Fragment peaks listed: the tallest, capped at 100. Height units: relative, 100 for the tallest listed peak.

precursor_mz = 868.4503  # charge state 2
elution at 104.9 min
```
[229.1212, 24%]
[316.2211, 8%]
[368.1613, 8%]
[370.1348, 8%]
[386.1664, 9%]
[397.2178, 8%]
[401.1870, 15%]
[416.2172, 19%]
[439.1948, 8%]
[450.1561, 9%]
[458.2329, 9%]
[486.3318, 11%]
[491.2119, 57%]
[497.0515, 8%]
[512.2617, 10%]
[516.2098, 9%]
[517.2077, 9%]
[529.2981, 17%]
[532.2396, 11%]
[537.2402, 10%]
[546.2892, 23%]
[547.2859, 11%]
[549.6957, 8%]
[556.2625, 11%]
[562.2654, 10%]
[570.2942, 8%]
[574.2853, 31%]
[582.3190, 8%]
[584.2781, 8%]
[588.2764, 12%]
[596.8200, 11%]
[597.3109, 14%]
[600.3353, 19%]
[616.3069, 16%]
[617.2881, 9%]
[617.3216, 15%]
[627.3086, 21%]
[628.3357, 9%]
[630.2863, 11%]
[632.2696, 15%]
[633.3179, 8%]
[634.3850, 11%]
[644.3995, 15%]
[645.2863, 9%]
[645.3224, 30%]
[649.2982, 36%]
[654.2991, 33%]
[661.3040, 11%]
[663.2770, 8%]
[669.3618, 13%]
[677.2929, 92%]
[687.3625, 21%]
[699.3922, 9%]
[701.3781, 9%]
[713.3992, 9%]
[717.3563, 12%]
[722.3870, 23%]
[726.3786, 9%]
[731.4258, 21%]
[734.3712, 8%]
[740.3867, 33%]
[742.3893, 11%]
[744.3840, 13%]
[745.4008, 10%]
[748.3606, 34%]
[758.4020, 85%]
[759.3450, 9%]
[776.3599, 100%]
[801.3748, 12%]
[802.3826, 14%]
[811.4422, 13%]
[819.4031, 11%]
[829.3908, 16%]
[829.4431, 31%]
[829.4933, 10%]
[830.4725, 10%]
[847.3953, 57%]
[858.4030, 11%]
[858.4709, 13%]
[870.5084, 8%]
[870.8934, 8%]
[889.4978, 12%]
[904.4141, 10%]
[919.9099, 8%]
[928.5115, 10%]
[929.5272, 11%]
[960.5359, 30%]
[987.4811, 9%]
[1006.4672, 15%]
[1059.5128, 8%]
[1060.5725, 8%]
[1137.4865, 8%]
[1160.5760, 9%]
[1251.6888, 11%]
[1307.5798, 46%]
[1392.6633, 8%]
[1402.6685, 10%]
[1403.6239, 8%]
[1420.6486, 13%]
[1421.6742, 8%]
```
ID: DLFDWVAGTSTGGILAL
Posterior probability: 0.99
PTMs: none; Intensity explained: 36%; Bonds covered: 11 of 16; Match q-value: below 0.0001; Source protein: 85/88 kDa calcium-independent phospholipase A2 (PLA2G6, O60733); Protein positions: 510-526; Organism: Homo sapiens; Cleavage: one end was not made by the enzyme; Residues the ladder does not order: D1-L2, F3-D4, T11-G12, L15-L17
Peak assignments:
b2	229.12
y3	316.22
y5	486.33
b4	491.21
int LFDW	562.27
y7	644.40
a5	649.30
b5	677.29
y8	731.43
a6	748.36
b6	776.36
a7	819.40
b7-H2O	829.39
b7	847.40
y10	889.50
b8	904.41
y11	960.54
b13	1307.58
b14-H2O	1402.67
b14	1420.65

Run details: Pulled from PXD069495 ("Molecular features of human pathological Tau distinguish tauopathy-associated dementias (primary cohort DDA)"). The sample is from Homo sapiens. Conditions of this sample: material: cerebral cortex; clinical group: chronic traumatic encephalopathy; extract: sarkosyl-insoluble fraction. Proteins were proteolysed with trypsin. Instrument | timsTOF Pro.